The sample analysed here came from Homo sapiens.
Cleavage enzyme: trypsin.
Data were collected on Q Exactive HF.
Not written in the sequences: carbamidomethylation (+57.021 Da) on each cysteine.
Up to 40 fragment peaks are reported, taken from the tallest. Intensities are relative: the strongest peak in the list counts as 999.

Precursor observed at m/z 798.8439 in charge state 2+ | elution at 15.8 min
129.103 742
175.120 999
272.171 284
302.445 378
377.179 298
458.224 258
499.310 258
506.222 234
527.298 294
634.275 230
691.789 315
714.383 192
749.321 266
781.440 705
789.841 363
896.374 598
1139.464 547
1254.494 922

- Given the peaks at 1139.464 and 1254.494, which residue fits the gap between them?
  The two peaks differ by 115.030; this matches aspartate (D), residue mass 115.027.

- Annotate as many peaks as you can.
  m/z 175.120: y1
m/z 377.179: y3
m/z 458.224: b4
m/z 506.222: y4
m/z 634.275: y5
m/z 691.789: y11++
m/z 749.321: y12++
m/z 789.841: precursor-H2O++
m/z 896.374: y7
m/z 1139.464: y9
m/z 1254.494: y10

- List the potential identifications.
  {"VDKDNEDFQESN[+0.9840]R": "98%"}